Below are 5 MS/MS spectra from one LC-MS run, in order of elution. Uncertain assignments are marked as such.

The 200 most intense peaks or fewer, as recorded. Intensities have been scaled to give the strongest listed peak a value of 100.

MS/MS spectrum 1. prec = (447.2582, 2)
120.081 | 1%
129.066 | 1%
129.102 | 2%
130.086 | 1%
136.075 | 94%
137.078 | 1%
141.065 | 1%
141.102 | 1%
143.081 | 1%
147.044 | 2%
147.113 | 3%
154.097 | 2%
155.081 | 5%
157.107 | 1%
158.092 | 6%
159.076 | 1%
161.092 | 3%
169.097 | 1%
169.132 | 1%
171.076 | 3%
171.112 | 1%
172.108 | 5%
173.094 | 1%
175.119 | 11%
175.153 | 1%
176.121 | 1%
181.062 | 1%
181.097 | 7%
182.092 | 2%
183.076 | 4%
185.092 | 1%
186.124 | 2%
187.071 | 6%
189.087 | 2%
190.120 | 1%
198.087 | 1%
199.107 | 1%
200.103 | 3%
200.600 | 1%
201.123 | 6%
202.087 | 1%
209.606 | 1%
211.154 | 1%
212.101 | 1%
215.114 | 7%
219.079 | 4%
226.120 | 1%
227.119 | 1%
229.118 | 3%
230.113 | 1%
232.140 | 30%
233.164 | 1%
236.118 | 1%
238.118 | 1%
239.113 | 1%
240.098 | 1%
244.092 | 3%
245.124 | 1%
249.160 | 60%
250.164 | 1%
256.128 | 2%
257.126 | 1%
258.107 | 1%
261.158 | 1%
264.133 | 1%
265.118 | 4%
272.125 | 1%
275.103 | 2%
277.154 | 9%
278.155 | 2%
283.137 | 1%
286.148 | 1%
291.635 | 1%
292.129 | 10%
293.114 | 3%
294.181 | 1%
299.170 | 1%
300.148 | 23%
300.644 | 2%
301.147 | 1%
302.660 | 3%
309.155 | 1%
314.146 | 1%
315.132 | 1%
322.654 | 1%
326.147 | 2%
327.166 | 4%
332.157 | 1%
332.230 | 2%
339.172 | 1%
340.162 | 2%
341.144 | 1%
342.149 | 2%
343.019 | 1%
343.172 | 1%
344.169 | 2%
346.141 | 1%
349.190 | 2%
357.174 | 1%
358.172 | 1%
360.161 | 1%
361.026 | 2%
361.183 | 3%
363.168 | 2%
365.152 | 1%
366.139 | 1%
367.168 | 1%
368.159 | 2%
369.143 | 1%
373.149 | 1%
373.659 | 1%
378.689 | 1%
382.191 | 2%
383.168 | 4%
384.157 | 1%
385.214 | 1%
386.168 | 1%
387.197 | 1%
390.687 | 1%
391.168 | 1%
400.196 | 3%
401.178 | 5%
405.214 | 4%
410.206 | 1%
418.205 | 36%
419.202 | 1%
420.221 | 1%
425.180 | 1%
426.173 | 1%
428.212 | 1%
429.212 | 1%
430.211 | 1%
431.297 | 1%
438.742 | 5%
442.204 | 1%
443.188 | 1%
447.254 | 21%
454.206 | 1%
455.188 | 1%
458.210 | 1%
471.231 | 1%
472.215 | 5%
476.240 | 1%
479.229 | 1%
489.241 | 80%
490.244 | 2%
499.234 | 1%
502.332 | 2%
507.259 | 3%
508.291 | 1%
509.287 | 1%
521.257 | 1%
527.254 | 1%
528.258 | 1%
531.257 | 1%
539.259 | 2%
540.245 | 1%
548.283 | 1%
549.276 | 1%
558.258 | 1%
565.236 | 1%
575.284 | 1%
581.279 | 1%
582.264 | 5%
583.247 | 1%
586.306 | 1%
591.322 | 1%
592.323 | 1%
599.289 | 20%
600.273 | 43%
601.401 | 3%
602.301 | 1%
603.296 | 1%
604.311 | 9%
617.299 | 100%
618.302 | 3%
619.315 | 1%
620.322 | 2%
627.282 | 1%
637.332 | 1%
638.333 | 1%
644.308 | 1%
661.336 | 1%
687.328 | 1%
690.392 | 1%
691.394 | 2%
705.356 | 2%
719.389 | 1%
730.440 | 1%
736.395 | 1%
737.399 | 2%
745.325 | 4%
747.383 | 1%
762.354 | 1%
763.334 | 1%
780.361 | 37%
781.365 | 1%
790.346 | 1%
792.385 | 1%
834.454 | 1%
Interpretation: YEVAVK[+57.0215]K, probability 0.75; or something unlisted, probability 0.25
Peak identities:
| m/z | ion |
|---|---|
| 129.102 | y1-H2O |
| 130.086 | y1-NH3 |
| 136.075 | Imm-Y |
| 137.078 | Imm-Y 13C |
| 147.113 | y1 |
| 265.118 | a2 |
| 275.103 | b2-H2O |
| 293.114 | b2 |
| 332.230 | y2 |
| 431.297 | y3 |
| 438.742 | precursor-NH3^2 |
| 447.254 | precursor^2 |
| 502.332 | y4 |
| 601.401 | y5 |
| 730.440 | y6 |

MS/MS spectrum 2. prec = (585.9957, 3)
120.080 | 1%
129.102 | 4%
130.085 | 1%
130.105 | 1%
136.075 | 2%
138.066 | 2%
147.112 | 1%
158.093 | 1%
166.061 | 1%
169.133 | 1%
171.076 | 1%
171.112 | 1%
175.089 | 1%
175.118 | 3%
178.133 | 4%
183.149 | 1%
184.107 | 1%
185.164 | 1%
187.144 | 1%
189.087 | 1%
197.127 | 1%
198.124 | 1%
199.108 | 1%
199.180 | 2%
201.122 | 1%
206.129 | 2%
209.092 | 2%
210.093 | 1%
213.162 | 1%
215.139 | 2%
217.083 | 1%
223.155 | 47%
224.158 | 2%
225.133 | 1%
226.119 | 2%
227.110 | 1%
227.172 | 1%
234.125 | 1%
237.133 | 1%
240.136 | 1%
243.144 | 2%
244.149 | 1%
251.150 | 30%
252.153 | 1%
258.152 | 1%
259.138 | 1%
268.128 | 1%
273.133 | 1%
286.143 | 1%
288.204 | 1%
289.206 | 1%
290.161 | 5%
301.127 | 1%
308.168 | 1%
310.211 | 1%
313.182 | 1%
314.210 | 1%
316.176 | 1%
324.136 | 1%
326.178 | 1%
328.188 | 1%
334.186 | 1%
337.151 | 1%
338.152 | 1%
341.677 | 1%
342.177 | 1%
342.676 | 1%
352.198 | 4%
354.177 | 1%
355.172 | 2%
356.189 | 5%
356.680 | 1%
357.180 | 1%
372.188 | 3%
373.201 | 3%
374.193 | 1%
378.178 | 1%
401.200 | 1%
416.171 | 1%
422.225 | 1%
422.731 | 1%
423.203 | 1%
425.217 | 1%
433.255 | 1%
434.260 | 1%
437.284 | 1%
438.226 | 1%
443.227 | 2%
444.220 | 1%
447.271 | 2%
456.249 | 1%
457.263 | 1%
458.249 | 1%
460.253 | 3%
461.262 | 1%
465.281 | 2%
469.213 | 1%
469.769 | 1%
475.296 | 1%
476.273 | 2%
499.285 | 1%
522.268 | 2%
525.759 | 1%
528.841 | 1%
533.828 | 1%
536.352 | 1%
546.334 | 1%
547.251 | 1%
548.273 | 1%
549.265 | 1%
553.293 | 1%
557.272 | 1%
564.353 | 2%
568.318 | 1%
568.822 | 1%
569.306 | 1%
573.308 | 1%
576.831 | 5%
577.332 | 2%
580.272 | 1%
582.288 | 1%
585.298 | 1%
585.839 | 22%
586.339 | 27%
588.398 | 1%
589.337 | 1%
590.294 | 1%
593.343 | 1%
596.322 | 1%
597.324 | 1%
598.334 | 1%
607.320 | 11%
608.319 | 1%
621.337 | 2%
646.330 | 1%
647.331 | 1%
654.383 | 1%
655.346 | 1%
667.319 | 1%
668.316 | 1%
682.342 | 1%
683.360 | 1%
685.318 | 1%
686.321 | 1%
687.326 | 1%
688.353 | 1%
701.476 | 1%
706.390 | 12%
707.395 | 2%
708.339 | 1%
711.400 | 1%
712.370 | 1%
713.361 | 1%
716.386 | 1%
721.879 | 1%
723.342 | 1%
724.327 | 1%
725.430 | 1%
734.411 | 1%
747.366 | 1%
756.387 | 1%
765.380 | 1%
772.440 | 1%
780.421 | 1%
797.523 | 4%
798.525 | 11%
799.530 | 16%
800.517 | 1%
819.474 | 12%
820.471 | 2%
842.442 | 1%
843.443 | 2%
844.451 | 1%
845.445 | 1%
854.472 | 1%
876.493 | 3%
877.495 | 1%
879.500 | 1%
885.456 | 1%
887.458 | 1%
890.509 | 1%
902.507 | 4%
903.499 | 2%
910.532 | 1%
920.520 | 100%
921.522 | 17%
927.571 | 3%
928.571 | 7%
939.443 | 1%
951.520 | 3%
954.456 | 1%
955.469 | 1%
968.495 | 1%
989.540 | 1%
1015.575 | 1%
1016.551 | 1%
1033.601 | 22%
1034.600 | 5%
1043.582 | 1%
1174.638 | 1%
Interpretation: GHEVVVIAPEASIH[+57.0215]IK, probability 0.30; or something unlisted, probability 0.70
Peak identities:
| m/z | ion |
|---|---|
| 129.102 | y1-H2O |
| 130.085 | y1-NH3 |
| 130.105 | y1-H2O 13C |
| 147.112 | y1 |
| 324.136 | b3 |
| 423.203 | b4 |
| 476.273 | y8^2 |
| 522.268 | b5 |
| 568.318 | y10^2 |
| 568.822 | y10^2 13C |
| 593.343 | a6 |
| 621.337 | b6 |
| 654.383 | y5 |
| 725.430 | y6 |
| 734.411 | b7 |
| 772.440 | y14-H2O^2 |
| 854.472 | y7 |
| 902.507 | b9 |
| 951.520 | y8 |

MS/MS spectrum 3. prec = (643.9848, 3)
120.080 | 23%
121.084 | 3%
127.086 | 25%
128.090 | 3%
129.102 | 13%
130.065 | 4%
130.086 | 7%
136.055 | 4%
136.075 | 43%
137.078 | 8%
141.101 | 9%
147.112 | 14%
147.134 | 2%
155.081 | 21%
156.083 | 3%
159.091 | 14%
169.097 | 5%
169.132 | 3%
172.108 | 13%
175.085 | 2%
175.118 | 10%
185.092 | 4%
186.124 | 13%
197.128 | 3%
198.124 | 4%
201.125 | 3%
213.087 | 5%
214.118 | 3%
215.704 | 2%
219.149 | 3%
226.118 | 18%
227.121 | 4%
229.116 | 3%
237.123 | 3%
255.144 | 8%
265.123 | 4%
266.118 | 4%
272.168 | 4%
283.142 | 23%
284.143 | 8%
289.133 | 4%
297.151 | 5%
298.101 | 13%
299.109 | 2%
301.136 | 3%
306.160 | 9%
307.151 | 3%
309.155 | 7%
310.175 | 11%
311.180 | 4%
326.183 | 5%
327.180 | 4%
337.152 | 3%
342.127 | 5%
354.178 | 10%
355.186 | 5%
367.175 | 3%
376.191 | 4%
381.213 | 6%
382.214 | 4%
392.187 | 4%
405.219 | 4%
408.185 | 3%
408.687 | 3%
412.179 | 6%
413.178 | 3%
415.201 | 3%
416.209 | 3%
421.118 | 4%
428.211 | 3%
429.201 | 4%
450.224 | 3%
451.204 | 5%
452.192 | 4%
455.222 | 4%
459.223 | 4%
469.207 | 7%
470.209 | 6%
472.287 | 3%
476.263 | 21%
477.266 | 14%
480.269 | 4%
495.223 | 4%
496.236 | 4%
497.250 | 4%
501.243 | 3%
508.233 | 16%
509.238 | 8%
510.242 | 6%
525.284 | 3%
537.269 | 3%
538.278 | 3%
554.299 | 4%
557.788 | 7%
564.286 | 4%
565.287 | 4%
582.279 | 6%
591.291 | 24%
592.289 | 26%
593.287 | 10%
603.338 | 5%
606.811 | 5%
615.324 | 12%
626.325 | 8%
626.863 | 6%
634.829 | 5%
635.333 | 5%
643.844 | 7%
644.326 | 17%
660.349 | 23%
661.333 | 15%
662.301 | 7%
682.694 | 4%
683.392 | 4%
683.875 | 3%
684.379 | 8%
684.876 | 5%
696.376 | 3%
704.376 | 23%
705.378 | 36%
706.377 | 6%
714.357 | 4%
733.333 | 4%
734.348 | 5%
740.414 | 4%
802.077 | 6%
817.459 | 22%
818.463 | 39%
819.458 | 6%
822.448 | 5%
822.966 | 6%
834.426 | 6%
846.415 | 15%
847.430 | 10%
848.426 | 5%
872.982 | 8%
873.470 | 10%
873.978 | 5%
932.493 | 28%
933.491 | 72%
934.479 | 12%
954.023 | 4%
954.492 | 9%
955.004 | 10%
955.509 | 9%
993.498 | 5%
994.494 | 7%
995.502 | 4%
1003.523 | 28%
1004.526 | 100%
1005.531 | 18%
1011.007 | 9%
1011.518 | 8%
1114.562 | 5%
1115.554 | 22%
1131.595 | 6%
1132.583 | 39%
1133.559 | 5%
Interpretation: HC[+57.0215]PLPQTTFWGMVTPR as its M+2 isotope, probability 0.75; or something unlisted, probability 0.25
Peak identities:
| m/z | ion |
|---|---|
| 120.080 | Imm-F |
| 121.084 | Imm-F 13C |
| 159.091 | Imm-W |
| 175.118 | y1 |
| 255.144 | y2-NH3 |
| 272.168 | y2 |
| 298.101 | b2 |
| 367.175 | b6^2 |
| 415.201 | y7-NH3^2 |
| 459.223 | b8-H2O^2 |
| 472.287 | y4 |
| 497.250 | y8^2 |
| 508.233 | b4 |
| 509.238 | b4 13C |
| 510.242 | b4 13C2 |
| 603.338 | y5 |
| 660.349 | y6 |
| 733.333 | b6 |
| 846.415 | y7 |
| 993.498 | y8 |
| 994.494 | y8 13C |
| 995.502 | y8 13C2 |

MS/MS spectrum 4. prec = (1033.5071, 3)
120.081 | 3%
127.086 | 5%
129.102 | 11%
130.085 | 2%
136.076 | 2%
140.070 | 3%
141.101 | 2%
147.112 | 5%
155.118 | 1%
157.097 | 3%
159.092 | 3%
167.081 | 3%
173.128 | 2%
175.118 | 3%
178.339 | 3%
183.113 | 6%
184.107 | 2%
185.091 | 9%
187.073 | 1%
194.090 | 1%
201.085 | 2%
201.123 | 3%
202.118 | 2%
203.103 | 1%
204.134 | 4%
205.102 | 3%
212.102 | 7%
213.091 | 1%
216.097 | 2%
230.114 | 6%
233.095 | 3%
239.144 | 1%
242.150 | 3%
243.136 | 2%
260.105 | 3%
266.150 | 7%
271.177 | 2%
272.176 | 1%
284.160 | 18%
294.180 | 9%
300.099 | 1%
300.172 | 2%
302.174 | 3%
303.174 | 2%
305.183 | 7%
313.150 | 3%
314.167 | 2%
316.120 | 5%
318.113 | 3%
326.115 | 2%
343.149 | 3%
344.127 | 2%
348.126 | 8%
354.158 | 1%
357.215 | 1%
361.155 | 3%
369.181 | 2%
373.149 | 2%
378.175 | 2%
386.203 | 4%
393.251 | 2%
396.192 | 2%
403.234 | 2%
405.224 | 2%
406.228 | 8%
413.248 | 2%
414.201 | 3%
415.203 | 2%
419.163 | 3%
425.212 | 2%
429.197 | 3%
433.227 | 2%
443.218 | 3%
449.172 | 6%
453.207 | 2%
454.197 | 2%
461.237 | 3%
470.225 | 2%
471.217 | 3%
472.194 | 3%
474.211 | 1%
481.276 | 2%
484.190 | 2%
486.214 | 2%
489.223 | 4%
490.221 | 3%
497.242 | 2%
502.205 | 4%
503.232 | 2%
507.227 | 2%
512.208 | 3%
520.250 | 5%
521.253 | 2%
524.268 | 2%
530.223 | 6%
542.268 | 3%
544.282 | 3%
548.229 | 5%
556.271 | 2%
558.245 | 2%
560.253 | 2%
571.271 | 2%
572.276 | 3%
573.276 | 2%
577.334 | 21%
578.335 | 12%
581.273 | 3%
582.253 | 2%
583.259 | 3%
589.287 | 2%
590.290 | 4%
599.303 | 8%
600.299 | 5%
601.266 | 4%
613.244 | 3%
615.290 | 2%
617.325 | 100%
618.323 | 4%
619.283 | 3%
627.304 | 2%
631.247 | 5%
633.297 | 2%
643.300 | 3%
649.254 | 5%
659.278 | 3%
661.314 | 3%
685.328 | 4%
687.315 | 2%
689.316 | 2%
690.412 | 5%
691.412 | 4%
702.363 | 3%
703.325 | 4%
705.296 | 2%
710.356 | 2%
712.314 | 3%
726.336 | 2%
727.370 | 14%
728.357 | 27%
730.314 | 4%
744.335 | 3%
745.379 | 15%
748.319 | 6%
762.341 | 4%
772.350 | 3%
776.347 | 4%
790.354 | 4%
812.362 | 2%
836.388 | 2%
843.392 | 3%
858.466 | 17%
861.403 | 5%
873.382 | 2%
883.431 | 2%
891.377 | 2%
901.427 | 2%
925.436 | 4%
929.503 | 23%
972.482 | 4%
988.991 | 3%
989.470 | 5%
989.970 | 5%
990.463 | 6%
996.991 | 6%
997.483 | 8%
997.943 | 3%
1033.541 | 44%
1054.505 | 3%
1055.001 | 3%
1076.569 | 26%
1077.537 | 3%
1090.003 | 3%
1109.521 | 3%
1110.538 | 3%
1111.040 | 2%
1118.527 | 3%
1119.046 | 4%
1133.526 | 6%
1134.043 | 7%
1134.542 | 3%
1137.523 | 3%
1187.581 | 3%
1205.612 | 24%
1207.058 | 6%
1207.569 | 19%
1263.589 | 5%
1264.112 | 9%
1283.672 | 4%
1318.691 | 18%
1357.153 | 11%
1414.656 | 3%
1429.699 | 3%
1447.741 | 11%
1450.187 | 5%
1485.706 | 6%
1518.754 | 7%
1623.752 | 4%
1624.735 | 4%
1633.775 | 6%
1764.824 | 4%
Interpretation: KAADWLFSADVNRPPGSTVYTC[+57.0215]MLNQR as its M+1 isotope, probability 0.90
Molecular formula: C135H209N39O41S2; Calculated monoisotopic mass: 3096.4910 Da; Share of listed intensity explained: 12%; Protein's organism: Mus musculus
Peak identities:
| m/z | ion |
|---|---|
| 120.081 | Imm-F |
| 127.086 | b3-H2O^2 |
| 136.076 | Imm-Y |
| 159.092 | Imm-W |
| 175.118 | y1 |
| 183.113 | b2-NH3 |
| 185.091 | b4-NH3^2 |
| 271.177 | b3 |
| 369.181 | b4-NH3 |
| 386.203 | b4 |
| 453.207 | y7-NH3^2 |
| 544.282 | a5 |
| 572.276 | b5 |
| 573.276 | b5 13C |
| 643.300 | y10^2 |
| 972.482 | b9-H2O |
| 990.463 | y26^3 |
| 996.991 | y17^2 |
| 1054.505 | y18^2 |
| 1055.001 | y18^2 13C |
| 1090.003 | y19^2 |
| 1133.526 | y20^2 |
| 1187.581 | b11-NH3 |
| 1207.058 | y21^2 |
| 1207.569 | y21^2 13C |
| 1263.589 | y22^2 |
| 1623.752 | y14 |

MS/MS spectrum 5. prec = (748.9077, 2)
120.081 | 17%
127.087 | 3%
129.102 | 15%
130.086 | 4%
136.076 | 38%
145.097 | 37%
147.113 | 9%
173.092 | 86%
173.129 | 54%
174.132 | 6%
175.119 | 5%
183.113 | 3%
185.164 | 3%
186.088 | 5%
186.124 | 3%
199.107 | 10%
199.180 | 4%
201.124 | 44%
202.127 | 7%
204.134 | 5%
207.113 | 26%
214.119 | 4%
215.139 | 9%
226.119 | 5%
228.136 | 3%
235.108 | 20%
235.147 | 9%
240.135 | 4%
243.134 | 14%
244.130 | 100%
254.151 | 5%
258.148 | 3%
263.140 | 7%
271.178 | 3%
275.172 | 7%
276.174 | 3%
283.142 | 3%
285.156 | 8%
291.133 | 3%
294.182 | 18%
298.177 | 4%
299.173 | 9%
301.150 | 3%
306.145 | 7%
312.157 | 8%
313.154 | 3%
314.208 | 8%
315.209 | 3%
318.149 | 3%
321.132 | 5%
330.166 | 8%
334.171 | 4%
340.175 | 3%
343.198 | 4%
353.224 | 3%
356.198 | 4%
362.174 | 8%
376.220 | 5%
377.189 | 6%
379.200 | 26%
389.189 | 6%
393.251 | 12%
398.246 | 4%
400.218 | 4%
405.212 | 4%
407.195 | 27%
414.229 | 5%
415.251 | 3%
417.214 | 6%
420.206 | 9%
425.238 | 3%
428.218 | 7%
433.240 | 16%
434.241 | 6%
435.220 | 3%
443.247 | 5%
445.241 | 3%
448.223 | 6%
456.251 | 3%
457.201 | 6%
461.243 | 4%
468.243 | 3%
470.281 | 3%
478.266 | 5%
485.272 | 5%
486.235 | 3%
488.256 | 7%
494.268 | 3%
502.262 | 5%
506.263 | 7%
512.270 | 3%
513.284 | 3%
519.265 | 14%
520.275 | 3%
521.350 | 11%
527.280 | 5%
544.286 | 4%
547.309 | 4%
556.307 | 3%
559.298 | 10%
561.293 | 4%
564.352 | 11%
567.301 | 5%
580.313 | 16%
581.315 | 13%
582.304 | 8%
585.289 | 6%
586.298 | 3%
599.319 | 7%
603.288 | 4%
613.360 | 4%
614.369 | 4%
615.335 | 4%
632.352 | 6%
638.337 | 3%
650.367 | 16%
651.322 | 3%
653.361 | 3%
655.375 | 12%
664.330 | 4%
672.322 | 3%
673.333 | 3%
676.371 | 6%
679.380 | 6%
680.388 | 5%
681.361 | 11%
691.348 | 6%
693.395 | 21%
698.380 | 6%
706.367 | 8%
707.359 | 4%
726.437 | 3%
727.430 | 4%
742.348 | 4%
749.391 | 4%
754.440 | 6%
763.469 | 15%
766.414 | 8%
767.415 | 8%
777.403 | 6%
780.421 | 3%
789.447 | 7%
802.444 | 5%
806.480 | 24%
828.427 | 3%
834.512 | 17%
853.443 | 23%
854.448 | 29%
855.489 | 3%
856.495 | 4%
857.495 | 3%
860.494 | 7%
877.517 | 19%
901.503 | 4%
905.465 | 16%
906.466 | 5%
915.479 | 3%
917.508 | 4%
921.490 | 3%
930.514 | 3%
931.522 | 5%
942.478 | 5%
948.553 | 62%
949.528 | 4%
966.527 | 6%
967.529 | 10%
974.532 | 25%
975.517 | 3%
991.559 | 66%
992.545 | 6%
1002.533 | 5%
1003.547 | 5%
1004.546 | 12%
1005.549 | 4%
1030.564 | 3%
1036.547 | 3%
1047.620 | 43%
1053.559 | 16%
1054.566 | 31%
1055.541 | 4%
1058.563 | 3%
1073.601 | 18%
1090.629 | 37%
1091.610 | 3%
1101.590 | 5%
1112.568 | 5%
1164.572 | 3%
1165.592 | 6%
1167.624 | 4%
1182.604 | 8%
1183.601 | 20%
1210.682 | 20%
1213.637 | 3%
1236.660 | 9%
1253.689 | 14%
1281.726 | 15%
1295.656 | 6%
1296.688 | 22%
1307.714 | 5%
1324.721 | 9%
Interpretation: TAAYVNAIEK[+43.0058]VFK, probability 0.90
Molecular formula: C69H109N17O20; Calculated monoisotopic mass: 1495.8035 Da; Share of listed intensity explained: 44%; Protein's organism: Mus musculus
Peak identities:
| m/z | ion |
|---|---|
| 120.081 | Imm-F |
| 129.102 | y1-H2O |
| 130.086 | y1-NH3 |
| 136.076 | Imm-Y |
| 145.097 | a2 |
| 147.113 | y1 |
| 173.092 | b2 |
| 186.088 | int. NA |
| 186.124 | int. VN-CO |
| 207.113 | int. AY-CO |
| 214.119 | int. VN |
| 215.139 | int. IE-CO |
| 226.119 | b3-H2O |
| 235.108 | int. AY |
| 243.134 | int. IE |
| 244.130 | b3 |
| 263.140 | int. YV |
| 271.178 | int. K[+43.0058]V |
| 276.174 | y2-H2O |
| 283.142 | int. EK[+43.0058]-H2O |
| 285.156 | int. VNA |
| 294.182 | y2 |
| 299.173 | int. NAI |
| 301.150 | int. EK[+43.0058] |
| 306.145 | int. AAY |
| 376.220 | y3-NH3 |
| 379.200 | a4 |
| 393.251 | y3 |
| 400.218 | int. EK[+43.0058]V |
| 405.212 | int. AAYV |
| 407.195 | b4 |
| 428.218 | int. NAIE |
| 448.223 | int. AYVN |
| 478.266 | a5 |
| 485.272 | int. AIEK[+43.0058] |
| 488.256 | b5-H2O |
| 506.263 | b5 |
| 564.352 | y4 |
| 673.333 | b7-H2O |
| 676.371 | y5-NH3 |
| 691.348 | b7 |
| 693.395 | y5 |
| 789.447 | y6-NH3 |
| 806.480 | y6 |
| 860.494 | y7-NH3 |
| 877.517 | y7 |
| 974.532 | y8-NH3 |
| 991.559 | y8 |
| 1073.601 | y9-NH3 |
| 1090.629 | y9 |
| 1236.660 | y10-NH3 |
| 1253.689 | y10 |
| 1307.714 | y11-NH3 |
| 1324.721 | y11 |

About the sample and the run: Source organism: Mus musculus. The study asks how amino acids regulate ammonia removal and shows that SIRT4 removes lysine carbamylation from ornithine transcarbamylase (OTC K307) to inactivate it. These two runs are carbamyl-lysine-enriched peptide analyses of mouse liver, used to screen for carbamylated proteins. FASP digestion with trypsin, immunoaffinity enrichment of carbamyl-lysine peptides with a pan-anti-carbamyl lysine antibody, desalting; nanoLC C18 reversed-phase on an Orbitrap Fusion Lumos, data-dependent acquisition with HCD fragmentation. Sample details: material: liver; extract: carbamyl-lysine peptide immunoenrichment. Enzyme used for proteolysis: trypsin. How were the spectra acquired? On Orbitrap Fusion Lumos, using HCD.